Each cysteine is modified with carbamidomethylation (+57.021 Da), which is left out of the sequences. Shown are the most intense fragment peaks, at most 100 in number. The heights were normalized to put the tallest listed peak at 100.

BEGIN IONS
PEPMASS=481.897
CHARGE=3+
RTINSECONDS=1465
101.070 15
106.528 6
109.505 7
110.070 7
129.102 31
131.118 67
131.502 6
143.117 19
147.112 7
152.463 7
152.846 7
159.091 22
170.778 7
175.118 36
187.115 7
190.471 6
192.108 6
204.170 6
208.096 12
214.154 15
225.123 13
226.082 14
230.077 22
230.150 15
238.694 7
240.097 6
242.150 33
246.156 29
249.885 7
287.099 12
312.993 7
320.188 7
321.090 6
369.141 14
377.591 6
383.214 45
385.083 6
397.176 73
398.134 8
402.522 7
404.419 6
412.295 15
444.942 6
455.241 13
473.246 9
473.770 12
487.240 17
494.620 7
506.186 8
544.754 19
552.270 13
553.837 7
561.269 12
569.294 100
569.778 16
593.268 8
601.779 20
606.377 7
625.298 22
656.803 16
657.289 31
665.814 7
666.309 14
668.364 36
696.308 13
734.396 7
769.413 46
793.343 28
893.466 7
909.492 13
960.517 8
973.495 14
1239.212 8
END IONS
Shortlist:
* LQNDGM[Oxidation]TVWHAR	almost certain, 99%
Modifications: oxidation on M6
Molecular formula: C61H94N20O19S
Calculated mass: 1442.6725 Da
Intensity explained: 50%
Neutral mass: 1442.669 Da
Peak annotations: 101.07 imm Q, 110.07 imm H, 159.09 imm W, 175.12 y1, 192.11 y3^2, 214.15 a2, 225.12 b2-NH3, 230.08 ND internal, 242.15 b2, 246.16 y2, 287.10 NDG internal, 383.21 y3, 455.24 y8-CH4SO^2, 487.24 y8^2, 544.75 y9^2, 552.27 y4-NH3, 569.29 y4, 569.78 y10-CH4SO^2, 593.27 y10-NH3^2, 601.78 y10^2, 656.80 y11-H2O^2, 657.29 y11-NH3^2, 665.81 y11^2, 668.36 y5, 769.41 y6

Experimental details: The sample derives from Homo sapiens. Digestion enzyme: trypsin. Dissociation method: HCD.